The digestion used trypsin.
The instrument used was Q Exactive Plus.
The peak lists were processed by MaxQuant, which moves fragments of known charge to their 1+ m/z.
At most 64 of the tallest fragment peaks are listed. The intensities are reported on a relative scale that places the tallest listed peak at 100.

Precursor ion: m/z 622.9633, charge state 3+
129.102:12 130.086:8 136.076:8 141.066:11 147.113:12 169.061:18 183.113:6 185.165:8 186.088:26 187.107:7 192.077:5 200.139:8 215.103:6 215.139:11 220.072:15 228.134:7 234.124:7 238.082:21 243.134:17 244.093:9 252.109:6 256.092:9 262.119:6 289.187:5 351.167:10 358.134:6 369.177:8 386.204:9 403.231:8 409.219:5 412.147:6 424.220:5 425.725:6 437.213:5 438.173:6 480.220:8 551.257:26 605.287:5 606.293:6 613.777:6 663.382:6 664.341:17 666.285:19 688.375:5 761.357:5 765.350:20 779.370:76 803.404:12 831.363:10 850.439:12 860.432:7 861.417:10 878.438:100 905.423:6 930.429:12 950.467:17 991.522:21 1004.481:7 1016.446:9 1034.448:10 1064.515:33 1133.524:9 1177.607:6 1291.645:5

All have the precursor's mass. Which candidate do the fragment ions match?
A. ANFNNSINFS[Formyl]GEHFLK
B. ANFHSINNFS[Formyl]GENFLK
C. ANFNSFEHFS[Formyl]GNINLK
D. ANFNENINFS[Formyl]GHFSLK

Answer: D, ANFNENINFS[Formyl]GHFSLK.

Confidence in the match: 85%
Peak assignments:
y9	1064.52
b2	186.09
b2-NH3	169.06
y8	950.47
y1-H2O	129.10
y1	147.11
y7	803.40
y1-NH3	130.09
y10	1177.61
y6	688.38
y11	1291.65